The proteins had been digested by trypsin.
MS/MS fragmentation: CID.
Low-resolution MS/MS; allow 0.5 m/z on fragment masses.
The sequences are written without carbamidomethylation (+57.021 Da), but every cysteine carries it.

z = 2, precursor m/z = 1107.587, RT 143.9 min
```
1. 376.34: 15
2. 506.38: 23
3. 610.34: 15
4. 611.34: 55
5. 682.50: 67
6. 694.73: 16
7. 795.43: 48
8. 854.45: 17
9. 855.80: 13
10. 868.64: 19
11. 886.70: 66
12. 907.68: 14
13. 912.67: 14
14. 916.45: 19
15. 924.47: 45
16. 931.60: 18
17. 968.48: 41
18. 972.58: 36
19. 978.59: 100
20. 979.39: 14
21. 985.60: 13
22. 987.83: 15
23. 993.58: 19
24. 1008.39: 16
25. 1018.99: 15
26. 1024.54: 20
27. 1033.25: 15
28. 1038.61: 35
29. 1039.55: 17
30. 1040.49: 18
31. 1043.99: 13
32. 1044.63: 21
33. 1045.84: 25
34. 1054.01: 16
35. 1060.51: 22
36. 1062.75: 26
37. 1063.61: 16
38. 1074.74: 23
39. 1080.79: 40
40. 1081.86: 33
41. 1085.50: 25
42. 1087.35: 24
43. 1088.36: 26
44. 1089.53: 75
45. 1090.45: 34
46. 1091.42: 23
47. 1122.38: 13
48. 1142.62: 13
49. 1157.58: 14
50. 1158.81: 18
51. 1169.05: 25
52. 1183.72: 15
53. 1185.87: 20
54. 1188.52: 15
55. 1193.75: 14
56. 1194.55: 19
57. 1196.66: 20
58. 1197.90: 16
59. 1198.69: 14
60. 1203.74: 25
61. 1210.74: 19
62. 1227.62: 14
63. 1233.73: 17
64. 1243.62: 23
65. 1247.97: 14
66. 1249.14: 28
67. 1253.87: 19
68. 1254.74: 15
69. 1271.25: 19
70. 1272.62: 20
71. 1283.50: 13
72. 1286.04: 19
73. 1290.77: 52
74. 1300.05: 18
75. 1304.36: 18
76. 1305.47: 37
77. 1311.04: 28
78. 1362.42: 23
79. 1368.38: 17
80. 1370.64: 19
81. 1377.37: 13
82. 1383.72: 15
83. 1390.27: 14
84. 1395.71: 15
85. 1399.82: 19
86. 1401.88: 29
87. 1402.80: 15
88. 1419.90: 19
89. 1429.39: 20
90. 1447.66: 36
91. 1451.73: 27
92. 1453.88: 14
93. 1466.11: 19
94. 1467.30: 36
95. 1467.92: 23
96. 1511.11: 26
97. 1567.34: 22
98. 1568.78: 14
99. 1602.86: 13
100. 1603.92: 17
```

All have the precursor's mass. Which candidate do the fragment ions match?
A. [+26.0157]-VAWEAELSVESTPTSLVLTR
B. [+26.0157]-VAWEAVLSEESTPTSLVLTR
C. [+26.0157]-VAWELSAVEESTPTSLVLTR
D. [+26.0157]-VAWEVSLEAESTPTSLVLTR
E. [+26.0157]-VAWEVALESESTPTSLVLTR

Candidate E: [+26.0157]-VAWEVALESESTPTSLVLTR. Matching b and y ions: 8 for A, 10 for B, 8 for C, 9 for D and 14 for E.

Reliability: 0.85
Fragment annotation:
611.34,b5
682.50,b6
795.43,b7
886.70,y8
924.47,b8
987.83,y9
993.58,b9-H2O
1074.74,y10
1203.74,y11
1227.62,b11
1290.77,y12
1419.90,y13
1603.92,y15